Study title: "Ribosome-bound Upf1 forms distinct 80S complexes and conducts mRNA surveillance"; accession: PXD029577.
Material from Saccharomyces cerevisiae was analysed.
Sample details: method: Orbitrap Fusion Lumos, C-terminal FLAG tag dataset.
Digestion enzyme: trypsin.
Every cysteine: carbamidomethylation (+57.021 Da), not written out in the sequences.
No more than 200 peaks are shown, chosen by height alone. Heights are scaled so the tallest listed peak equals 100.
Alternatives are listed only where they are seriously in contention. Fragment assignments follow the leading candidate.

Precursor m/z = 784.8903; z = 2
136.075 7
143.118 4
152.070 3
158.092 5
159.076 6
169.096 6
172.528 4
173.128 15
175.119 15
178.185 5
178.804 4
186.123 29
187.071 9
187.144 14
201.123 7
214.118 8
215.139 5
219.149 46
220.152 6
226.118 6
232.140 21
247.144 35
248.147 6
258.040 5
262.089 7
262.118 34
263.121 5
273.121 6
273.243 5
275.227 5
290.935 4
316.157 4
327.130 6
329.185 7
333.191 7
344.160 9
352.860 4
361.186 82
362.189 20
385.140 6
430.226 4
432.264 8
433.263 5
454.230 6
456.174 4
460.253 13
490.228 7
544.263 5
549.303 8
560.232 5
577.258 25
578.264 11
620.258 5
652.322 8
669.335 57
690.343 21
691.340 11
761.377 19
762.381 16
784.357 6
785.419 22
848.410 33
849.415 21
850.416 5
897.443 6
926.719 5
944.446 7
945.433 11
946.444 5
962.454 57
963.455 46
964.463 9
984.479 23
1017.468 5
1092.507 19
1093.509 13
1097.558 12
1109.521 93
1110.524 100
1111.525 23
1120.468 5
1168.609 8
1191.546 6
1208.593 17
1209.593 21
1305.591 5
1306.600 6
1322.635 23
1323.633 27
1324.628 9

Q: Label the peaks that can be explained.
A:
ion	m/z
y(1)	175.119
y(2)	232.140
y(4)	490.228
y(5)	577.258
y(6)	690.343
y(7)	761.377
y(8)	848.410
y(9)	962.454
y(10)	1109.521
y(12)	1322.635
b(2)	247.144
b(3)	361.186
b(4)	460.253
b(11)	1208.593
y(1)-NH3	158.092
y(5)-NH3	560.232
y(9)-H2O	944.446
y(9)-NH3	945.433
y(10)-NH3	1092.507
y(12)-NH3	1305.591
b(3)-NH3	344.160
a(2)	219.149
a(3)	333.191
internal SA	159.076
internal IS-CO	173.128
internal NV-CO	186.123
internal EG	187.071
internal IS	201.123
internal NV	214.118
internal FN	262.118
internal NSA	273.121
a(2) M+1	220.152
b(2) M+1	248.147
internal FN M+1	263.121
b(3) M+1	362.189
y(5) M+1	578.264
y(6) M+1	691.340
y(7) M+1	762.381
y(8) M+1	849.415
y(8) M+2	850.416
y(9)-NH3 M+1	946.444
y(9) M+1	963.455
y(9) M+2	964.463
y(10)-NH3 M+1	1093.509
y(10) M+1	1110.524
y(10) M+2	1111.525
b(11) M+1	1209.593
y(12)-NH3 M+1	1306.600
y(12) M+1	1323.633
y(12) M+2	1324.628

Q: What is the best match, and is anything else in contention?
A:
1. VFNVFNSAISEEGR, probability 99%

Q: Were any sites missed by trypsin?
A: Zero missed sites.

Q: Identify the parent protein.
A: Chromatin structure-remodeling complex protein RSC3 (RSC3, Q06639), residues 273 to 286.

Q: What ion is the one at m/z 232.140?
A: At m/z 232.140: y(2), corresponding to the last 2 residues (GR), charge 1+.